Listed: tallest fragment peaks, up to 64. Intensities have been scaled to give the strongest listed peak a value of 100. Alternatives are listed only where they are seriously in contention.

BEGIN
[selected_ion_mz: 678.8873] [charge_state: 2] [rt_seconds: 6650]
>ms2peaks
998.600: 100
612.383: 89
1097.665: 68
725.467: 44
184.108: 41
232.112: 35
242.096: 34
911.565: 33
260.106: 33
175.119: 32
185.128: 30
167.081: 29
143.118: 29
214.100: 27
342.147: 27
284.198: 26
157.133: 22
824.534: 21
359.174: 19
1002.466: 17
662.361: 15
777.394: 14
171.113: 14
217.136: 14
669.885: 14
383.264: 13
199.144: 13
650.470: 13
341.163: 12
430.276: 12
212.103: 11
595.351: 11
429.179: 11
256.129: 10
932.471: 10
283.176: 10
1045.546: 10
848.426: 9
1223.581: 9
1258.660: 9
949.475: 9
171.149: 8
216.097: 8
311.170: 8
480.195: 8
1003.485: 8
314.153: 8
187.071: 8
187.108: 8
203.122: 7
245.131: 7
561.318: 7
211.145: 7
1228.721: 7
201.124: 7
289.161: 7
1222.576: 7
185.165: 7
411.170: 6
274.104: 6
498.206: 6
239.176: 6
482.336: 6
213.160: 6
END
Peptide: QMVSSVLPLLNR [confident, 99%]
PTMs: none | Formula: C59H105N17O17S | Monoisotopic mass: 1355.7595 Da | Explained intensity: 53% | Bond coverage: 8 of 11 | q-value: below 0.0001 | Species: Cupriavidus metallidurans | Precursor neutral mass: 1355.760 Da | Order not shown by the fragments: Q1-M2, P8-L10
Ions assigned:
y1	175.119
internal-VL-CO	185.165
internal-VS	187.108
internal-LP	211.145
internal-VL	213.160
a2	232.112
b2-H2O	242.096
b2	260.106
y2	289.161
b3-H2O	341.163
b3-NH3	342.147
b3	359.174
b4-NH3	429.179
y5-NH3	595.351
y5	612.383
p-H2O++	669.885
y6	725.467
y7	824.534
y8	911.565
y9	998.600
y10	1097.665

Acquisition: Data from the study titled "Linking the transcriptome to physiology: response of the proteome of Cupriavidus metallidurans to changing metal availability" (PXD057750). The sample analysed here came from Cupriavidus metallidurans CH34. Conditions of this sample: medium: Tris-buffered mineral salt medium with sodium gluconate. The digesting enzyme was trypsin. Instrument: Orbitrap Exploris 480 (fragmentation by HCD).